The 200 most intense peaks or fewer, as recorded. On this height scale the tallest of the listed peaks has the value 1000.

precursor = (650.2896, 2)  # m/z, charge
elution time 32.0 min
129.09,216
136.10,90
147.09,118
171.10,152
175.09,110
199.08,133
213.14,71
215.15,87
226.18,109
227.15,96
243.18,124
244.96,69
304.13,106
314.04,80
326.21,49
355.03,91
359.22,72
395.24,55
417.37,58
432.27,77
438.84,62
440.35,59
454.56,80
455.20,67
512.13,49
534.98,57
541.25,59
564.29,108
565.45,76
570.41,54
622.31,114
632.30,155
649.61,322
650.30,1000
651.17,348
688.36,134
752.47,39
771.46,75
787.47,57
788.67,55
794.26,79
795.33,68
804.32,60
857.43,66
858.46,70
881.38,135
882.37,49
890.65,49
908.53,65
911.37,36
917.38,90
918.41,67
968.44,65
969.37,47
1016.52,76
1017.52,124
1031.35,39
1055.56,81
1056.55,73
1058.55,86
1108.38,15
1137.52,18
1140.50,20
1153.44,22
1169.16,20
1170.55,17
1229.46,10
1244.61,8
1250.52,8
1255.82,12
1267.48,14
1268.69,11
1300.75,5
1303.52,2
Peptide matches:
#1 EDSSSTEFLER, 0.99
Modifications: none
Elemental formula: C53H82N14O24
Mass error: +1.5 ppm
Bonds covered: 8 of 10
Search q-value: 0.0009
Interpreted peaks: 175.09 = y1, 244.96 = b2, 304.13 = y2 or a3, 314.04 = b3-H2O, 417.37 = y3, 564.29 = y4, 794.26 = y6, 881.38 = y7, 882.37 = y7 isotope, 968.44 = y8, 969.37 = y8 isotope, 1055.56 = y9, 1108.38 = b10-NH3, 1153.44 = y10-NH3, 1170.55 = y10

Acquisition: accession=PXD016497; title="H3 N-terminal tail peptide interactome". The sample was taken from Xenopus laevis. Protease: trypsin. Instrument and fragmentation method: Orbitrap Fusion, HCD. Low-resolution MS/MS; allow 0.5 m/z on fragment masses.